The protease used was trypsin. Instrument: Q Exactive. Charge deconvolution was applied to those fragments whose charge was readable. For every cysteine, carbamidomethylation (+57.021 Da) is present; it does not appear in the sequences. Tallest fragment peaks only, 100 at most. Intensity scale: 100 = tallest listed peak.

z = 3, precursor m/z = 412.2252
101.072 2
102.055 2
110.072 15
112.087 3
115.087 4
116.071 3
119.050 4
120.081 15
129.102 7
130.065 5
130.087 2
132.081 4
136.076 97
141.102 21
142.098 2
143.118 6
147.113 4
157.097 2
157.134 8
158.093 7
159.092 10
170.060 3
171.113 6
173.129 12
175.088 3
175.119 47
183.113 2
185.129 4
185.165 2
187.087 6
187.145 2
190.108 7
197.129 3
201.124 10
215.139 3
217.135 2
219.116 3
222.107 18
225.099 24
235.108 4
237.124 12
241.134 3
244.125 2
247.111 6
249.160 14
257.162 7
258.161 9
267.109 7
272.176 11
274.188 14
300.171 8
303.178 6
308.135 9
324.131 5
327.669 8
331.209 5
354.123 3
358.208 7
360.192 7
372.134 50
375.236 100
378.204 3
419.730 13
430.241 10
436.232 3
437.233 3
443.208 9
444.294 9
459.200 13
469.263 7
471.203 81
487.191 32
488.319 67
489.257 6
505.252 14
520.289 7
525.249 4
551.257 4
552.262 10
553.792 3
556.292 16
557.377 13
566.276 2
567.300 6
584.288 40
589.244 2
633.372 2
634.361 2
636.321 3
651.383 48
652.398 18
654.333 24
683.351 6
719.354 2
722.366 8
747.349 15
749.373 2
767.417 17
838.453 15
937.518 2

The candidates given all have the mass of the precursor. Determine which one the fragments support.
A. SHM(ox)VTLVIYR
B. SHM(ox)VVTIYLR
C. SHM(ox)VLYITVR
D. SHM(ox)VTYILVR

C; SHM(ox)VLYITVR.

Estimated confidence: 0.99
Peak assignments: 110.072 H immonium; 112.087 R-NH3 immonium; 136.076 Y immonium; 158.093 y1-NH3+; 173.129 internal TV-CO; 175.119 y1+; 183.113 internal TV-H2O; 187.145 internal IT-CO; 197.129 internal IT-H2O; 201.124 internal TV; 215.139 internal IT; 219.116 internal M(ox)V-CO; 225.099 b2+; 247.111 internal M(ox)V; 257.162 y2-NH3+; 274.188 y2+; 308.135 b3-CH4SO+; 354.123 b3-H2O+; 358.208 y3-NH3+; 360.192 internal YIT-H2O; 372.134 b3+; 375.236 y3+; 378.204 internal YIT; 443.208 a4+; 471.203 b4+; 488.319 y4+; 520.289 b5-CH4SO+; 556.292 a5+; 566.276 b5-H2O+; 584.288 b5+; 633.372 y5-H2O+; 634.361 y5-NH3+; 651.383 y5+; 683.351 b6-CH4SO+; 719.354 a6+; 747.349 b6+